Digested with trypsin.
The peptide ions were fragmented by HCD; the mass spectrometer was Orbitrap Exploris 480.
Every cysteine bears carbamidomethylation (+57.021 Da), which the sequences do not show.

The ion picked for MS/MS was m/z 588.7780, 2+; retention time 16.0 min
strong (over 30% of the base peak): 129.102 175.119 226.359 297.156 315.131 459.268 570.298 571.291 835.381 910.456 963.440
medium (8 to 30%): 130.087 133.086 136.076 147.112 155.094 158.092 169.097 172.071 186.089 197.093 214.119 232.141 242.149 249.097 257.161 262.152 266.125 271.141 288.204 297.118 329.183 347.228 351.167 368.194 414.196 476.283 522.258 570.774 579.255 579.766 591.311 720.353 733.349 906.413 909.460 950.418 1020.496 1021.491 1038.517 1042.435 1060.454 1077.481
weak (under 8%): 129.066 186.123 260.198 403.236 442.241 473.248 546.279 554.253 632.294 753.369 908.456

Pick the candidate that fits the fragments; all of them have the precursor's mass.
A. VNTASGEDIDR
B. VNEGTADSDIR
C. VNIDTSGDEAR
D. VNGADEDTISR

Selected: D, VNGADEDTISR. The b and y ion matches total 5 for A, 6 for B, 4 for C and 11 for D.

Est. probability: 99%
Fragment ions:
* 158.09 = y1-NH3+
* 175.12 = y1+
* 186.12 = a2+
* 197.09 = b2-NH3+
* 214.12 = b2+
* 262.15 = y2+
* 271.14 = b3+
* 476.28 = y4+
* 591.31 = y5+
* 720.35 = y6+
* 835.38 = y7+
* 906.41 = y8+
* 963.44 = y9+
* 1060.45 = y10-NH3+
* 1077.48 = y10+